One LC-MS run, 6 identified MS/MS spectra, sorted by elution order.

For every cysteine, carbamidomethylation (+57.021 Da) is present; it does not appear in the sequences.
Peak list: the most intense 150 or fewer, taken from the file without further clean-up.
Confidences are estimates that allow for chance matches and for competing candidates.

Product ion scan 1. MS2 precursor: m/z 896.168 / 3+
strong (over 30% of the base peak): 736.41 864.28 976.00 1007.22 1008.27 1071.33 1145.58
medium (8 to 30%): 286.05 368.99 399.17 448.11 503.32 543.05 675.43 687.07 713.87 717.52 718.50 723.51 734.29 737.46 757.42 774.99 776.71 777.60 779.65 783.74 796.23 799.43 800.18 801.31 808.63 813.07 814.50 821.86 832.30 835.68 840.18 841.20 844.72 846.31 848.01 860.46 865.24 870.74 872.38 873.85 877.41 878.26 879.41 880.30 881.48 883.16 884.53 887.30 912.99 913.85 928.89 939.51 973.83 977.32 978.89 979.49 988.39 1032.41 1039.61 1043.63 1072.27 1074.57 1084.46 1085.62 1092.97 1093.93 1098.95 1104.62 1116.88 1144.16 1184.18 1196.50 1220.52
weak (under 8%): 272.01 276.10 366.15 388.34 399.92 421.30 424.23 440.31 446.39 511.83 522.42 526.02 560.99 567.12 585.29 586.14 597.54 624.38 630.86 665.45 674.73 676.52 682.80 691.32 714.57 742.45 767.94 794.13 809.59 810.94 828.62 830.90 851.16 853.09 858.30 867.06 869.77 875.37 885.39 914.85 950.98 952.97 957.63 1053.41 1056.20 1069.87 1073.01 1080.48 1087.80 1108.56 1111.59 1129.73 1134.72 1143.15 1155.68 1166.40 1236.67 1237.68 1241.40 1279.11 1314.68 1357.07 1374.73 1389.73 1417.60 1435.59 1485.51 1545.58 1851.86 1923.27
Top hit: VWIFKGEVIGGQHEELKPQAPAPR
Confidence: firm
Elemental formula: C124H192N34O33; Intensity explained: 31%; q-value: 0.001
Fragment annotation: 272.01 y2; 286.05 b2; 366.15 b6^2; 399.17 b3; 440.31 y4; 687.07 y12^2; 717.52 b13-18^2; 736.41 y7; 737.46 y7 13C; 779.65 y14^2; 801.31 y22^3; 846.31 b15-18^2 or y8-18; 860.46 b7; 864.28 y8 or y16^2; 976.00 b17^2; 977.32 y9; 978.89 y18^2; 1007.22 y19^2; 1071.33 y20^2; 1111.59 b10-18; 1129.73 b10; 1314.68 b12

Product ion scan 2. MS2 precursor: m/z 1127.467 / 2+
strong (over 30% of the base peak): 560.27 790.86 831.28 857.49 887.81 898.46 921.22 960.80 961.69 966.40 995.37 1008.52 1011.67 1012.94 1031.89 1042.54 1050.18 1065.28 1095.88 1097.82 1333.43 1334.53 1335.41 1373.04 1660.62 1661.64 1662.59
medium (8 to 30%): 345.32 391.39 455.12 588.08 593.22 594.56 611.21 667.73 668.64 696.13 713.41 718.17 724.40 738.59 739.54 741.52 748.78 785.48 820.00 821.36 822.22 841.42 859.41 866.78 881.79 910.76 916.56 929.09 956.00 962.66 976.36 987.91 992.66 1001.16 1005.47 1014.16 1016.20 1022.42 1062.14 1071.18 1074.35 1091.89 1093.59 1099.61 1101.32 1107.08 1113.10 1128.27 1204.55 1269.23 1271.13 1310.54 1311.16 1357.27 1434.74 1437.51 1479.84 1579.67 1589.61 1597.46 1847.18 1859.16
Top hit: GFEPYPETPGEEYM(+15.99)SDSM(+15.99)R
Confidence: good
Elemental formula: C96H136N22O37S2; Intensity explained: 16%; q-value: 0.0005
Fragment annotation: 593.22 y5-18; 611.21 y5; 820.00 b7; 831.28 y14^2; 921.22 y7 or b8; 960.80 y16^2; 1050.18 y8; 1204.55 b11; 1333.43 y11; 1660.62 y14

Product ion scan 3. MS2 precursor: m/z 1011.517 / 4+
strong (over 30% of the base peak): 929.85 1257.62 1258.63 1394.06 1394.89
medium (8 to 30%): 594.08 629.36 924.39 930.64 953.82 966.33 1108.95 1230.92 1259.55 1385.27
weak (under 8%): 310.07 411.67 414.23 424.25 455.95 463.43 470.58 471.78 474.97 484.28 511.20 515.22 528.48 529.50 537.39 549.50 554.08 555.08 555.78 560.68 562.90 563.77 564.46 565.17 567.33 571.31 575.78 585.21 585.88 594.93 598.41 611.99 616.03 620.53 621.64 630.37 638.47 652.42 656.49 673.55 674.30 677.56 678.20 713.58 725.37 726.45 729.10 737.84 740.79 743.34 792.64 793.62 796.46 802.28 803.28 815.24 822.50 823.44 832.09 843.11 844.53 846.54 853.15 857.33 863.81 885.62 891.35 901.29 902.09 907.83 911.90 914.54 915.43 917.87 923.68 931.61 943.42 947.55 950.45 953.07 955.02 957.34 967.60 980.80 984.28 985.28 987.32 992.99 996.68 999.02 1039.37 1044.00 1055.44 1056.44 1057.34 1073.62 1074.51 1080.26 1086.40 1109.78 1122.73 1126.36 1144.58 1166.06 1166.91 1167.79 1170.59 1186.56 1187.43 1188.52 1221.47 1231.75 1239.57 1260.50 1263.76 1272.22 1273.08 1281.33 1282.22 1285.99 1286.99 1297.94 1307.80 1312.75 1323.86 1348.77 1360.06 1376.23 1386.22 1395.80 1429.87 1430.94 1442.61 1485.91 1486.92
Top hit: MQFQHATASALAPQTEDGDLEVVEEPQAGAVPVRPEPK
Confidence: good
Elemental formula: C175H276N48O60S; Intensity explained: 48%; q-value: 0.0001
Fragment annotation: 537.39 b10^2; 594.08 b11^2; 629.36 b12^2; 673.55 y13^2; 743.34 b6; 915.43 b8; 929.85 y26^3; 966.33 y18^2; 1055.44 b10-18; 1056.44 b10-18 13C; 1073.62 b10; 1108.95 y21^2; 1166.06 y22^2; 1186.56 b11; 1187.43 b11 13C; 1230.92 y23^2; 1257.62 b12; 1258.63 b12 13C; 1281.33 y24^2; 1394.06 y26^2

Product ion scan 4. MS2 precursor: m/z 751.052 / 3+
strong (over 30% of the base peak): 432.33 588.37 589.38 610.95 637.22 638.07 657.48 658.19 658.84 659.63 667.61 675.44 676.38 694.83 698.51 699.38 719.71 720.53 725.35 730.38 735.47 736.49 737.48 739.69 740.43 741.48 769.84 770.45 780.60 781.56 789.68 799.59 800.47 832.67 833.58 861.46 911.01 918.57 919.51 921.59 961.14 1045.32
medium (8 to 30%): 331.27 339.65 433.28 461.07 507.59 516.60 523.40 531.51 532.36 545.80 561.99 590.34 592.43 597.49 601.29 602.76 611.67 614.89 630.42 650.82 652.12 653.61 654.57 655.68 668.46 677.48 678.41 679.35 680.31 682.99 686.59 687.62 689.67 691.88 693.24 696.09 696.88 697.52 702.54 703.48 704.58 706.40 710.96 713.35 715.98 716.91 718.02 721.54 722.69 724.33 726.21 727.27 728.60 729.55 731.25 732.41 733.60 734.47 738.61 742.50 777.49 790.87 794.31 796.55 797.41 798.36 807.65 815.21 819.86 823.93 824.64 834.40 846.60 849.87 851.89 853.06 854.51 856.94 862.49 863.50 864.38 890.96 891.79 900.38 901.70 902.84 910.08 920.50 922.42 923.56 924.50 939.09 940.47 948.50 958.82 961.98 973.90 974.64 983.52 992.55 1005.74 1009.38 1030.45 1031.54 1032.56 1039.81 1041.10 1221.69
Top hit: LHWNQTPDEVLGDASGVTGVR
Confidence: firm
Elemental formula: C97H151N29O33; Intensity explained: 23%; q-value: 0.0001
Fragment annotation: 331.27 y3; 432.33 y4; 433.28 y4 13C; 588.37 y6; 589.38 y6 13C; 610.95 b10^2; 630.42 y13^2; 667.61 b11^2; 675.44 y7; 676.38 y7 13C; 679.35 b5; 696.09 b12^2; 736.49 y15^2; 832.67 b15^2; 861.46 y9; 862.49 y9 13C; 918.57 y10; 919.51 y10 13C; 961.14 b18^2; 992.55 b8; 1031.54 y11

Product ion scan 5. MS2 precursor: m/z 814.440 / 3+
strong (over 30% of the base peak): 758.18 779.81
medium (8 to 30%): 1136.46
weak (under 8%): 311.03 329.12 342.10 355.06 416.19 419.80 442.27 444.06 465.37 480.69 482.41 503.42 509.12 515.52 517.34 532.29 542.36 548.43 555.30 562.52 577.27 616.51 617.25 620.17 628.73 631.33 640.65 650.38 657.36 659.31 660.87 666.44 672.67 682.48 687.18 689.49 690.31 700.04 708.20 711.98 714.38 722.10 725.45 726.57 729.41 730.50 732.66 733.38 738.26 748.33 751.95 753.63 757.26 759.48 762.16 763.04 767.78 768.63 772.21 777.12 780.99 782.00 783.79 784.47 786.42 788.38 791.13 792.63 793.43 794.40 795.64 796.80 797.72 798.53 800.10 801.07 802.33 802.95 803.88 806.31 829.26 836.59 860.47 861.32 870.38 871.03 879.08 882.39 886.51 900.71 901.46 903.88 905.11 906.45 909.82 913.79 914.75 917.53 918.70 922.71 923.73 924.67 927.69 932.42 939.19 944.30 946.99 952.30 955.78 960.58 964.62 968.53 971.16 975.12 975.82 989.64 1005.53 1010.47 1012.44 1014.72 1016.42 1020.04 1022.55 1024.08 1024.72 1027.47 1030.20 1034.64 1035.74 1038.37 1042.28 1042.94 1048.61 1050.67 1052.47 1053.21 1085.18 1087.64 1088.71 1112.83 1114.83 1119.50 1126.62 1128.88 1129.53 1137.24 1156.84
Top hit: VAPAGPGEIADAHEVQGLLTPVDGK
Confidence: good
Elemental formula: C107H173N29O36; Intensity explained: 37%; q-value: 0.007
Fragment annotation: 732.66 y14^2; 758.18 y23^3; 1052.47 y21^2; 1136.46 y23^2

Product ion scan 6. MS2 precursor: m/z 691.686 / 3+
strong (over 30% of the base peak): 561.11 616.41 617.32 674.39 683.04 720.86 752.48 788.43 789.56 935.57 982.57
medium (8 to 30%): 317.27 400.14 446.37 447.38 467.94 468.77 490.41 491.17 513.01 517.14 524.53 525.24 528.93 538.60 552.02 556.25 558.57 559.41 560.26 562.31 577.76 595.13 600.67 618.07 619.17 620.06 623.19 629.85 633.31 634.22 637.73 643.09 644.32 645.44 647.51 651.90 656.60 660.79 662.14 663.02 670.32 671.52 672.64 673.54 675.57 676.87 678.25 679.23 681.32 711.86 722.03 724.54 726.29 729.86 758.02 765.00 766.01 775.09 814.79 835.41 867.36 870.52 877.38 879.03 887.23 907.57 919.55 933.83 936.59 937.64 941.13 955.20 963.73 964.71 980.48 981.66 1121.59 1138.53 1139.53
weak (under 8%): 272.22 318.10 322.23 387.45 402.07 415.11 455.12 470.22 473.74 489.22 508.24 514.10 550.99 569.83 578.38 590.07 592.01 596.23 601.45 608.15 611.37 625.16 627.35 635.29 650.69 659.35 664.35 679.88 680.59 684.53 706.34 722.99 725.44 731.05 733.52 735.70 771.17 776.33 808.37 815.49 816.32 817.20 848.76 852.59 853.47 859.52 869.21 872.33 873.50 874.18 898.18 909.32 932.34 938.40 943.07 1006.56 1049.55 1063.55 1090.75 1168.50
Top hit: TSFSTAEQGASAFTAGLEGLK
Confidence: firm
Elemental formula: C90H141N23O33; Intensity explained: 23%; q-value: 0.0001
Fragment annotation: 317.27 y3; 446.37 y4; 559.41 y5; 561.11 b12-18^2; 569.83 b12^2; 611.37 y13^2; 616.41 y6; 617.32 y6 13C; 706.34 b7-18; 758.02 b16^2; 788.43 y8; 835.41 b8-17; 879.03 b18^2; 907.57 b19^2; 935.57 y9; 936.59 y9 13C; 943.07 y19^2; 980.48 b10; 1006.56 y10; 1138.53 b12; 1139.53 b12 13C

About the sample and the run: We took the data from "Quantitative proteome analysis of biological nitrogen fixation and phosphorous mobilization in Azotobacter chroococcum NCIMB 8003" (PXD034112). Sample details: organism: Azotobacter chroococcum; strain: NCIMB 8003; material: cells. The sample was digested using trypsin. Mass spectrometer: Orbitrap Fusion. Fragmentation method: CID. MS2 resolution: low (0.5 m/z tolerance).